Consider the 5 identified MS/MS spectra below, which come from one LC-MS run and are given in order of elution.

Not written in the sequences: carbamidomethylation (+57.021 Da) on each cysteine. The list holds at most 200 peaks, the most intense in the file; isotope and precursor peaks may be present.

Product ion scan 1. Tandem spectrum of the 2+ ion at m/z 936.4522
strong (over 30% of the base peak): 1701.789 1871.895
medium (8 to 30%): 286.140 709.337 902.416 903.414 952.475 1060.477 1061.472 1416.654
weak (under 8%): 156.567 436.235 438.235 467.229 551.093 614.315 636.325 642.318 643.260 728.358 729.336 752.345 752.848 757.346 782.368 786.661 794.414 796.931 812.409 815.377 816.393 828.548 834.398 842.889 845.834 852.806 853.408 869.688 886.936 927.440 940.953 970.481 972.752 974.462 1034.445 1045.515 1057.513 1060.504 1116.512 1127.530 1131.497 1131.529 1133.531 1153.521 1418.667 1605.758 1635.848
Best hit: VAPTSPTSASASSPACQPR
Posterior probability: 0.90
Monoisotopic mass: 1870.8843 Da
Mass error: +2.9 ppm
Bonds covered: 8 of 18
From protein: RAP domain-containing protein (CHLRE_03g145947v5, A0A2K3DVF1)
Matched peaks: y6 at 728.358; y7 at 815.377; y8 at 902.416; y10 at 1060.477; y11 at 1131.529; y14 at 1416.654; y15^2+ at 752.345; y17 at 1701.789; b9 at 812.409; b11 at 970.481; b12 at 1057.513; y17-NH3^2+ at 842.889; b5-H2O at 438.235; b7-H2O at 636.325; b9-H2O at 794.414; b11-H2O at 952.475; parent-H2O^2+ at 927.440; parent at 1871.895; PTS internal at 286.140; y15^2+ iso1 at 752.848; y8 iso1 at 903.414

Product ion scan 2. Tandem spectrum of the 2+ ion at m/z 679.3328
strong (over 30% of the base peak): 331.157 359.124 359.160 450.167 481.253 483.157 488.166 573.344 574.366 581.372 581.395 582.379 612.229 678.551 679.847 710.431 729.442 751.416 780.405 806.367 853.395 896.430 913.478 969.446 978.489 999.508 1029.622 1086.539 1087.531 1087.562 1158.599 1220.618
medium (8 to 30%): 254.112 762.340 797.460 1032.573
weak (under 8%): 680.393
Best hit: (ac)-ASASSDSEPLPVR
Posterior probability: 0.90
Monoisotopic mass: 1356.6521 Da
Mass error: -0.8 ppm
Bonds covered: 5 of 12
From protein: PPPDE domain-containing protein (CHLRE_16g662450v5, A0A2K3CTN3)
Matched peaks: y5 at 581.372; y6 at 710.431; y7 at 797.460; y9 at 999.508; y10 at 1086.539; b4 at 359.160; b3-H2O at 254.112

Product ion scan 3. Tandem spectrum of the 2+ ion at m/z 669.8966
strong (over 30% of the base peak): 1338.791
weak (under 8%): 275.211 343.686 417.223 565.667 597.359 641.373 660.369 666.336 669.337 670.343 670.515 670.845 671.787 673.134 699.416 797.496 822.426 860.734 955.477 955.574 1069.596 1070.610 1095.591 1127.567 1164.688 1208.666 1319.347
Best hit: IRNTGVPAELLR
Posterior probability: 0.90
Monoisotopic mass: 1337.7779 Da
Mass error: +0.5 ppm
Bonds covered: 5 of 11
From protein: 2-oxoglutarate dehydrogenase, mitochondrial (CHLRE_12g537200v5, A0A2K3D581)
Matched peaks: y7 at 797.496; y9 at 955.574; y10 at 1069.596; b6 at 641.373; b11 at 1164.688; y11-NH3 at 1208.666; parent at 1338.791

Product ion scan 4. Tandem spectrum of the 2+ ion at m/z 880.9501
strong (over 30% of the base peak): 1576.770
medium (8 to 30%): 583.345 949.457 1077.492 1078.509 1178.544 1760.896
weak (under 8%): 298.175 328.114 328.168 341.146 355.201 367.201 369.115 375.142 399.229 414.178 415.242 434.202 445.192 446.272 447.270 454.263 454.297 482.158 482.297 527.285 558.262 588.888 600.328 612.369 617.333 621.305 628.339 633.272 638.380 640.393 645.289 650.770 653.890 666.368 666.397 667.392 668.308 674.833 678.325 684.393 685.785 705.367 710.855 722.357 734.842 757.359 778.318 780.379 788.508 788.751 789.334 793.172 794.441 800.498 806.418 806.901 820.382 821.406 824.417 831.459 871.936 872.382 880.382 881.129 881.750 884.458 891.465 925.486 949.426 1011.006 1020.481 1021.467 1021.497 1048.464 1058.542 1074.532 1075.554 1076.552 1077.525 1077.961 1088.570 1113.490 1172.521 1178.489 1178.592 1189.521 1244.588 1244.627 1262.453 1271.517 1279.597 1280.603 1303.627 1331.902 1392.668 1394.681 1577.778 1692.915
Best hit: LAPSLTTGAEDCVSALR
Posterior probability: 0.99
Monoisotopic mass: 1759.8774 Da
Mass error: +4.7 ppm
Bonds covered: 11 of 16
From protein: C3H1-type domain-containing protein (CHLRE_01g031004v5, A0A2K3E6S4)
Matched peaks: y4 at 446.272; y6 at 705.367; y7 at 820.382; y8 at 949.426; y9 at 1020.481; y10 at 1077.492; y11 at 1178.544; y12 at 1279.597; y13 at 1392.668; y15 at 1576.770; y16^2+ at 824.417; b5 at 482.297; b6 at 583.345; b7 at 684.393; y15-NH3^2+ at 780.379; b9-H2O at 794.441; parent-H2O^2+ at 871.936; PSL internal at 298.175; y12 iso1 at 1280.603; y15 iso1 at 1577.778

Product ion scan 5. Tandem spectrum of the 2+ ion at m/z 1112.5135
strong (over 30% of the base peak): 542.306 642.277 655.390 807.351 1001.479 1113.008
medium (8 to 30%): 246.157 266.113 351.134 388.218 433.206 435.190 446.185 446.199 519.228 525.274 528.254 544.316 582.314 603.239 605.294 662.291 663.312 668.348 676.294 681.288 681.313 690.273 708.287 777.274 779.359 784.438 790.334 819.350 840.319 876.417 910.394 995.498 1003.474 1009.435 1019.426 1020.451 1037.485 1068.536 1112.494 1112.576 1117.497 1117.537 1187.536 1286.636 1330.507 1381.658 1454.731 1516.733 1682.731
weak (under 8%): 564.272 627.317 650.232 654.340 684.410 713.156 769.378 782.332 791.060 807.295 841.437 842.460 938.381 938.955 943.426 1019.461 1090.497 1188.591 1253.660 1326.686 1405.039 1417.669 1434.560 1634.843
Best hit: SGETAFDVMVADCGELPAGAAR
Posterior probability: 0.99
Monoisotopic mass: 2222.9936 Da
Mass error: +8.5 ppm
Bonds covered: 11 of 21
From protein: Peptidyl-prolyl cis-trans isomerase (CHLRE_13g588100v5, A8HUU9)
Matched peaks: y2 at 246.157; y6 at 542.306; y7 at 655.390; y8 at 784.438; y9 at 841.437; y10 at 1001.479; y12 at 1187.536; y13 at 1286.636; y14 at 1417.669; y15 at 1516.733; b5 at 446.185; b7 at 708.287; b8 at 807.351; b9 at 938.381; b16 at 1682.731; y6-NH3 at 525.274; b7-H2O at 690.273; b10-H2O at 1019.461; b11-H2O at 1090.497; a8 at 779.359; a9 at 910.394; AFDV internal at 433.206; TAFD internal at 435.190

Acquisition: Organism: Chlamydomonas reinhardtii. Conditions of this sample: material: purified mitochondria; extract: immunoprecipitation eluate. Protease used: trypsin. Instrument of acquisition: Q Exactive.